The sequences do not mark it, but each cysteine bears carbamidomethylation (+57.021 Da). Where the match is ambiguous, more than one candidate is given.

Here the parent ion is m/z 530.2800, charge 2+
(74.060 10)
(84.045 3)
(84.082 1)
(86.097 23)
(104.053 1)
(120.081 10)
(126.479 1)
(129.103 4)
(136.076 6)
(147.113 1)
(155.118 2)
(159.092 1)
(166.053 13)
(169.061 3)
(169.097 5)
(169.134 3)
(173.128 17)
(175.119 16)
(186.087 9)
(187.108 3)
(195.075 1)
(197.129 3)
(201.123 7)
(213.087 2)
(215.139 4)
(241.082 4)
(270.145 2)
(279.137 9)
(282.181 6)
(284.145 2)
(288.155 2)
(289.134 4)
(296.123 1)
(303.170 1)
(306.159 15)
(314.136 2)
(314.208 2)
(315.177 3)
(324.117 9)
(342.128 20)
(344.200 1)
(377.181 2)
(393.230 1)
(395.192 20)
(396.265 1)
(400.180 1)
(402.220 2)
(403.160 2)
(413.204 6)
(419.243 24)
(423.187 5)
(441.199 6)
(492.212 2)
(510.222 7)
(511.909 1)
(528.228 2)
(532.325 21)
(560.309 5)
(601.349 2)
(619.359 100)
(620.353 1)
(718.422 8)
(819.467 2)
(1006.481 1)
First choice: [Gln->pyro-Glu]-QETVSLLMR
Match probability: 0.99
Other contenders: n/a
PTMs: cyclisation to pyroglutamate on the N-terminus
Calculated monoisotopic mass: 1058.5430 Da
Cleavages seen: 7 of 8
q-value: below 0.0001
Protein: Glutamate decarboxylase (SMACR_01357, A0A8S8ZUT5)
Precursor neutral mass: 1058.545 Da
What each peak is: 619.359 is y_5 | 419.243 is y_3 | 86.097 is immonium L/I | 532.325 is y_4 | 342.128 is b_3 | 173.128 is internal TV-CO | 175.119 is y_1 | 306.159 is y_2 | 74.060 is immonium T | 324.117 is b_3-H2O | 718.422 is y_6 | 510.222 is b_5-H2O | 201.123 is internal TV | 413.204 is a_4 | 441.199 is b_4 | 169.097 is internal VS-H2O | 423.187 is b_4-H2O | 289.134 is y_2-NH3 | 241.082 is b_2 | 84.045 is a_1 | 187.108 is internal VS | 819.467 is y_7 | 314.208 is internal SLL | 528.228 is b_5 | 402.220 is y_3-NH3 | 314.136 is a_3 | 601.349 is y_5-H2O | 270.145 is internal TVS-H2O | 288.155 is internal TVS | 213.087 is a_2 | 104.053 is immonium M

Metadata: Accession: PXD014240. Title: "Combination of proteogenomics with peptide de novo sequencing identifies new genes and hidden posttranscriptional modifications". The sample derives from Sordaria macrospora. Sample conditions: strain: R19027 (wild type); genotype: wild type; genome: PRJNA391581; material: mycelium; time: 7 days; medium: BMM liquid medium; method: trypsin digestion, pH 8. Proteins were subjected to digestion with trypsin.